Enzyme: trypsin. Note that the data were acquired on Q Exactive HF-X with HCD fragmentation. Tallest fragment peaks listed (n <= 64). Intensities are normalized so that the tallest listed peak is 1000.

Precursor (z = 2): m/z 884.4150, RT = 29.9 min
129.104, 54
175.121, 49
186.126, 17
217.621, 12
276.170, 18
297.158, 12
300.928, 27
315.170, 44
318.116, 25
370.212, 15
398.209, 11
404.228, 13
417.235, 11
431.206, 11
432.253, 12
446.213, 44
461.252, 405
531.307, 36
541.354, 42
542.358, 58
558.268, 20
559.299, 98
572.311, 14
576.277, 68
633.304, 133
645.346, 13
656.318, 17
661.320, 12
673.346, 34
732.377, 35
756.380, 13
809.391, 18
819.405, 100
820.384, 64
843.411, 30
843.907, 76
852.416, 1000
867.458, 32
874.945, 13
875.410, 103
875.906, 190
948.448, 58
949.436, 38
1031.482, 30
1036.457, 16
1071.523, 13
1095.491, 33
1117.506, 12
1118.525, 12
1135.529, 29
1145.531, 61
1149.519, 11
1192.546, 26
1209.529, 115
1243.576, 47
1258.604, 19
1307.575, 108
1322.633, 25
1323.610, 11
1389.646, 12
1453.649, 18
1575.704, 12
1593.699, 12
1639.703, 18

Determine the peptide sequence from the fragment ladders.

A neutral mass of 1766.815 Da follows from the precursor at m/z 884.4150 with charge 2+.

y-ion series, C-terminus onward, starting at 19.018 (water plus a proton):
y1 175.121: +156.103 = R
y2 276.170: +101.049 = T
y3 404.228: +128.058 = Q
y4 461.252: +57.024 = G
y5 576.277: +115.025 = tentatively D
y6 633.304: +57.027 = G
y7 732.377: +99.073 = V
y8 819.405: +87.028 = S
y9 948.448: +129.043 = E
y10 1095.491: +147.043 = M(+15.99)
y11 1209.529: +114.038 = N
y13 1453.649: +244.120 = a gap consistent with F + P, or L/I + M
Gap between the last y ion and the whole peptide (MH+): 314.17 = a gap consistent with K + W

The b series is read from the N-terminus and starts from a proton (1.007):
b2 186.126: +185.119 = a gap consistent with G + K
b3 315.170: +129.044 = E
b4 446.213: +131.043 = M
b5 559.299: +113.086 = L/I
b6 673.346: +114.047 = N
b7 820.384: +147.038 = M(+15.99)
b8 949.436: +129.052 = E
b9 1036.457: +87.021 = S
b10 1135.529: +99.072 = V
b11 1192.546: +57.017 = G
b12 1307.575: +115.029 = tentatively D
b ion 1593.699: +286.124 = a gap, not read here
What remains between the final b ion and the whole peptide (MH+, less water)? 156.11 = R

Putting the steps together: <185.119>EMLNM(+15.99)ESVG<115.029>GQTR. This is not a full sequence. Leu and Ile weigh the same, so both are written L.

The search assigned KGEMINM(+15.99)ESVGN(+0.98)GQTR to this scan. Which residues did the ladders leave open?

KG accounts for the 185.119 gap (calc. 185.116).
N(+0.98) accounts for the 115.029 gap (calc. 115.027).
The whole peptide comes to 1766.793 Da, against 1766.815 measured.

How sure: confident, 99%
Labelled peaks: 175.12 (y1), 186.13 (b2), 276.17 (y2), 297.16 (b3-H2O), 315.17 (b3), 318.12 (internal GEM), 404.23 (y3), 446.21 (b4), 461.25 (y4), 558.27 (y5-H2O), 559.30 (b5), 576.28 (y5), 633.30 (y6), 645.35 (a6), 656.32 (b6-NH3), 673.35 (b6), 732.38 (y7), 756.38 (b7-CH4SO), 819.41 (y8), 820.38 (b7), 852.42 (precursor-CH4SO²⁺), 875.41 (precursor-H2O²⁺), 875.91 (precursor-NH3²⁺), 948.45 (y9), 949.44 (b8), 1031.48 (y10-CH4SO), 1036.46 (b9), 1071.52 (b10-CH4SO), 1095.49 (y10), 1117.51 (b10-H2O), 1135.53 (b10), 1145.53 (y11-CH4SO), 1192.55 (b11), 1209.53 (y11), 1243.58 (b12-CH4SO), 1307.58 (b12), 1322.63 (y12), 1453.65 (y13), 1575.70 (b15-H2O), 1593.70 (b15)